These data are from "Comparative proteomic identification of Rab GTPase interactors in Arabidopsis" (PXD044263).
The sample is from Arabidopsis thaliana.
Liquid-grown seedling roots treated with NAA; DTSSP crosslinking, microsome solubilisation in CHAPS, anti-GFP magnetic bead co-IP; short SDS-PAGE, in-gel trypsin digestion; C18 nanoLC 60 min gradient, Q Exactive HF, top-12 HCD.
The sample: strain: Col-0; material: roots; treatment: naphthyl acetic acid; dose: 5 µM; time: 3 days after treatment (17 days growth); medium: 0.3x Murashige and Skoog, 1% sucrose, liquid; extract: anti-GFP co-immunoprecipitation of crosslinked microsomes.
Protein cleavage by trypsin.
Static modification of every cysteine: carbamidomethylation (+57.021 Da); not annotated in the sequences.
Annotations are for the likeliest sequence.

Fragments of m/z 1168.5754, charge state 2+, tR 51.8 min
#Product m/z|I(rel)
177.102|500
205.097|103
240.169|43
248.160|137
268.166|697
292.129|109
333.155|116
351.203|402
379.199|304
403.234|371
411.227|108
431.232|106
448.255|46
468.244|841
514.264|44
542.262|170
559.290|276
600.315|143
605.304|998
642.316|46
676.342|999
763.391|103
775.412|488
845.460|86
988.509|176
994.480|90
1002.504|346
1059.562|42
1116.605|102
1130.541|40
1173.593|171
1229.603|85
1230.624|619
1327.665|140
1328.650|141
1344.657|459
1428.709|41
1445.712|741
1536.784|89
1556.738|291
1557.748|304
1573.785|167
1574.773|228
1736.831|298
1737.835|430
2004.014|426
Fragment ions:
m/z 676.34: y6
m/z 605.30: y5
m/z 468.24: y4
m/z 1445.71: y15
m/z 268.17: int. PGL
m/z 1230.62: y13
m/z 177.10: a2
m/z 775.41: y7
m/z 1344.66: y14
m/z 1737.84: y17 13C
m/z 2004.01: y20
m/z 1002.50: y20++
m/z 1557.75: y16-NH3 13C
m/z 1736.83: y17
m/z 1556.74: y16-NH3
m/z 559.29: int. PGLYQ
m/z 988.51: y9
m/z 1173.59: y12
m/z 1573.79: y16
m/z 600.32: b6
m/z 248.16: y2
m/z 333.16: b3
m/z 292.13: int. YQ
m/z 411.23: y3
m/z 431.23: int. PGLY
m/z 763.39: b7
m/z 205.10: b2
m/z 1059.56: y10
m/z 1428.71: y15-NH3
First choice: GFQPGLYQTNGGGANVVAHGYTK
Assignment confidence: 99%
Modified residues: none | Chemical formula: C104H154N30O32 | Monoisotopic mass: 2335.1345 Da | Error: +0.7 ppm | Share of listed intensity explained: 81% | Bonds covered: 16 of 22 | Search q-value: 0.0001 | Order not shown by the fragments: G1-F2, P4-L6, N15-V16, T22-K23